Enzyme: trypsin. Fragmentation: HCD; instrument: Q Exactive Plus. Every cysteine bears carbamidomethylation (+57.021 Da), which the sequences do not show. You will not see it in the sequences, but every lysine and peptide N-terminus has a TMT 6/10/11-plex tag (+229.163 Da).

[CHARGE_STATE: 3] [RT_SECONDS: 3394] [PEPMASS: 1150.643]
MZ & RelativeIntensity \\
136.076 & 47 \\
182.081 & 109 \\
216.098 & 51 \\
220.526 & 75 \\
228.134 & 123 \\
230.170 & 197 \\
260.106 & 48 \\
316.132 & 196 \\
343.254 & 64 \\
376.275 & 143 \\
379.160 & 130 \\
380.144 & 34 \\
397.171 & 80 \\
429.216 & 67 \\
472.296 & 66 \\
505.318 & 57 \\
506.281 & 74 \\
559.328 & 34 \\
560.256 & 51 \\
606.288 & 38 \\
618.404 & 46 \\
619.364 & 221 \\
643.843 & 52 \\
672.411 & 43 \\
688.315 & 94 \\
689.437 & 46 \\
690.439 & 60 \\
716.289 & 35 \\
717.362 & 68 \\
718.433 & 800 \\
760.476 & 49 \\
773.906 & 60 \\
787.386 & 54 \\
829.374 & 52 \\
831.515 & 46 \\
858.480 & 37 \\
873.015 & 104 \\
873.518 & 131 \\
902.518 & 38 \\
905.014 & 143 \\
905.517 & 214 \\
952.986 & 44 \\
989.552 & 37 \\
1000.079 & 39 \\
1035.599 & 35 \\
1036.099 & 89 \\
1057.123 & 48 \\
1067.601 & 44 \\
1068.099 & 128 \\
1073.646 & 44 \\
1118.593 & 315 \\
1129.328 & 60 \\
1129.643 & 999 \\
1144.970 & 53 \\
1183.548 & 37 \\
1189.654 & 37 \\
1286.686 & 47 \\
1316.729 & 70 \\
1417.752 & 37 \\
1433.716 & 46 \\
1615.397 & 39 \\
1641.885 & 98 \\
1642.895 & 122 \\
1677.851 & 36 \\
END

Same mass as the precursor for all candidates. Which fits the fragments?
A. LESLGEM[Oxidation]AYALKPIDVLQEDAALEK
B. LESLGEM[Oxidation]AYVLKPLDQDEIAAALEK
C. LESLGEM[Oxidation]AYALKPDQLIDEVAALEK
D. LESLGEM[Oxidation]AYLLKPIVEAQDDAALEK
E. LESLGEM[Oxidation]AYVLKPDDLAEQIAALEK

Pick B, LESLGEM[Oxidation]AYVLKPLDQDEIAAALEK.

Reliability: 0.99
Ions assigned: 905.517 is b12^2 M+1, 230.170 is whole tag, 905.014 is b12^2, 376.275 is y1, 1642.895 is y13 M+1, 1641.885 is y13, 1316.729 is y10, 472.296 is b2, 343.254 is b1, 505.318 is y2, 1144.970 is parent-NH3^3, 760.476 is y5, 136.076 is imm(Y), 689.437 is y4, 618.404 is y3, 831.515 is y6, 1067.601 is b15^2, 1073.646 is y8, 672.411 is b4, 1000.079 is y14^2, 858.480 is b6, 559.328 is b3